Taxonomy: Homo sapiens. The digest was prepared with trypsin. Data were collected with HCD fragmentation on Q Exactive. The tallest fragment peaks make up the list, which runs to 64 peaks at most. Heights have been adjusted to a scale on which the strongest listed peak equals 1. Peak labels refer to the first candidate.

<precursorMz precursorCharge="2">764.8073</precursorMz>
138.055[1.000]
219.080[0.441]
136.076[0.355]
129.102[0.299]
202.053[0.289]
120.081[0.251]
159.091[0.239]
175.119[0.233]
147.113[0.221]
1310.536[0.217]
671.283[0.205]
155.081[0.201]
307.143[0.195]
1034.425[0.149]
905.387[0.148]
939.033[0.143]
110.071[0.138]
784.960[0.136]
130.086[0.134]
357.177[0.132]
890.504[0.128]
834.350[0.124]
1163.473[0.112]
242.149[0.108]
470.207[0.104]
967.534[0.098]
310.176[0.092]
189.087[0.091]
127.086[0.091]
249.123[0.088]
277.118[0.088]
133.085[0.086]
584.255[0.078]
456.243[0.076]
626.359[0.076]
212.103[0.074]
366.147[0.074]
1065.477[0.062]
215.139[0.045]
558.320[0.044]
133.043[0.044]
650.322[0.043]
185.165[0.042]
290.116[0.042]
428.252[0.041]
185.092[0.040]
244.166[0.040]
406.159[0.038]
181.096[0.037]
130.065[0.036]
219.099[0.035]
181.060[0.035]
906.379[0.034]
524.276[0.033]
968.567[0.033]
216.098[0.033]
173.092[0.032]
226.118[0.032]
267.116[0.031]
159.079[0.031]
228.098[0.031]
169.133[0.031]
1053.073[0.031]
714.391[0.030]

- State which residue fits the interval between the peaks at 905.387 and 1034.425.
  Gap: 129.038 | Match: glutamate (E) | Residue mass: 129.043

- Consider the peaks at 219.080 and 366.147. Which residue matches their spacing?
  For a gap of 147.067, the match is phenylalanine (F), with residue mass 147.068.

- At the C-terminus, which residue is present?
  K (lysine).

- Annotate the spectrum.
  147.113 y1 +K | 307.143 y2 +C(+57.02) | 470.207 y3 +Y | 584.255 y4 +N | 671.283 y5 +S | 834.350 y6 +Y | 905.387 y7 +A | 1034.425 y8 +E | 1163.473 y9 +E | 1310.536 y10 +F | 219.080 b2 +AM(+15.99) | 366.147 b3 +F | 129.102 y1-H2O | 130.086 y1-NH3 | 290.116 y2-NH3 | 155.081 b2-CH4SO | 406.159 FEE internal | 120.081 F immonium | 133.043 C(cam) immonium | 136.076 Y immonium

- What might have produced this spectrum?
  1) AM(+15.99)FEEAYSNYC(+57.02)K 0.99

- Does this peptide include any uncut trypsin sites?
  None were missed.